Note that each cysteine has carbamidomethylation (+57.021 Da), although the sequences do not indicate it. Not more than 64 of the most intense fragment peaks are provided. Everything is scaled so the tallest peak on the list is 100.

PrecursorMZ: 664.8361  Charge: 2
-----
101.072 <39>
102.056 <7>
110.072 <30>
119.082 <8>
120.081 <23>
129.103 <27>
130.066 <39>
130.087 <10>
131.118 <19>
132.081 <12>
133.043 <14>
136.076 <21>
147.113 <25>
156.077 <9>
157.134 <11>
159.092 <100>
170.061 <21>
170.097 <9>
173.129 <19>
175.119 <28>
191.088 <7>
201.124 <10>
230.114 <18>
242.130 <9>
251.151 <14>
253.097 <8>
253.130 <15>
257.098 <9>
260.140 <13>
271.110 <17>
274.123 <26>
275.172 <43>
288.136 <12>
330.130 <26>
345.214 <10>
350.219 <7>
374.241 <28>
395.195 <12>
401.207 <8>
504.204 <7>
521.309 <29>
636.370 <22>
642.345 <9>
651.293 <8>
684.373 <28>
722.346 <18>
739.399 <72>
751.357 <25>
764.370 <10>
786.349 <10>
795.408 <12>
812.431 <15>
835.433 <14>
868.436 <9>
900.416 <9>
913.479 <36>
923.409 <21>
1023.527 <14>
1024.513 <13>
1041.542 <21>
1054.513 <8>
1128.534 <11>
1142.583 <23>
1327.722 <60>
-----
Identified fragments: 147.113 -> y1 +K, 275.172 -> y3 +GA, 374.241 -> y4 +V, 521.309 -> y5 +F, 684.373 -> y6 +Y, 812.431 -> y7 +Q, 913.479 -> y8 +T, 1041.542 -> y9 +Q, 1142.583 -> y10 +T, 288.136 -> b2 +WT, 129.103 -> y1-H2O, 130.087 -> y1-NH3, 201.124 -> y2-NH3, 795.408 -> y7-NH3, 1023.527 -> y9-H2O, 1024.513 -> y9-NH3, 260.140 -> a2, 101.072 -> imm. Q, 120.081 -> imm. F, 136.076 -> imm. Y, 159.092 -> imm. W
Interpretation: WTQTQYFVGAK
How sure: 0.99
Mods: none; Formula: C63H89N15O17; Error: +1.2 ppm; Backbone bonds with an ion: 9 of 10; Protein: PP2C-family Ser/Thr phosphatase (pstP1, A0ABY3Z268); Location: 370-380; Precursor neutral mass: 1327.658 Da; Residues whose order the peaks leave open: G9-A10

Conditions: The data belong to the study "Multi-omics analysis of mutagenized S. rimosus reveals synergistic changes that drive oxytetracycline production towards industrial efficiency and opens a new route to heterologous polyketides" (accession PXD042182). Species sampled: Streptomyces rimosus subsp. rimosus. The sample: material: cells. The proteins were cleaved with trypsin. Data were collected on Q Exactive HF. Where isotope peaks gave a fragment's charge, it was converted to its singly charged m/z.